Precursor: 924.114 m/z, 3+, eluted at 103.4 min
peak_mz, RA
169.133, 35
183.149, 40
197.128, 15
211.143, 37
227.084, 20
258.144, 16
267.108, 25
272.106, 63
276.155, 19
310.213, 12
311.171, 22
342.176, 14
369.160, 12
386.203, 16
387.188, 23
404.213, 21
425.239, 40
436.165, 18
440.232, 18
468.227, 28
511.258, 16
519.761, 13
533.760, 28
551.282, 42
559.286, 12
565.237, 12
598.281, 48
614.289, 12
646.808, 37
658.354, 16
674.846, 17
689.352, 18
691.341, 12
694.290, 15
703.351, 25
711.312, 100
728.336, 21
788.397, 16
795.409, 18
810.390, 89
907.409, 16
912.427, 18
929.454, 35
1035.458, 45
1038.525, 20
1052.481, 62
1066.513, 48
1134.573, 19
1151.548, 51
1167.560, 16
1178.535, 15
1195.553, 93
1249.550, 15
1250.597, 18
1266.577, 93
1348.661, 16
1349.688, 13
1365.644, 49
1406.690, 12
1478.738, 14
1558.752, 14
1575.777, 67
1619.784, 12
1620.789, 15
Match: C[Pyro-carbamidomethyl]KPVNTFVHEPLVDVQNVC[Carbamidomethyl]FQEK - likely, 75%
Fragment matches:
mz,ion
276.16,y2
404.21,y3
551.28,y4
711.31,y5
1052.48,y8
1151.55,y9
1266.58,y10
1365.64,y11
1478.74,y12
1575.78,y13
788.40,y13 2+
272.11,b2
369.16,b3
468.23,b4
929.45,b8
1066.51,b9
533.76,b9 2+
1195.55,b10
598.28,b10 2+
646.81,b11 2+
703.35,b12 2+
1619.78,b14
258.14,y2-H2O
386.20,y3-H2O
387.19,y3-NH3
694.29,y5-NH3
1035.46,y8-NH3
1249.55,y10-NH3
1558.75,y13-NH3
912.43,b8-NH3
1178.54,b10-NH3
440.23,a4
1038.53,a9
1167.56,a10
169.13,int(PV-CO)
183.15,int(PL-CO)
197.13,int(PV)
211.14,int(PL)
267.11,int(HE)
310.21,int(PLV)
311.17,int(PVN)
342.18,int(VQN)
425.24,int(PLVD)
436.17,int(C[Carbamidomethyl]FQ)
559.29,int(PVNTF)
658.35,int(PVNTFV)
1620.79,b14 isotope

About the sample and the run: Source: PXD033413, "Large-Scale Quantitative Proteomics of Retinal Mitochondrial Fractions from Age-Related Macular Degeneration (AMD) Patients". The biological material was derived from Homo sapiens. Recorded for this sample: material: retinal pigment epithelium, organelle-enriched fraction; clinical group: no AMD (Minnesota Grading System stage 1). The proteins were cleaved with trypsin. Spectra were acquired on Orbitrap Fusion Lumos.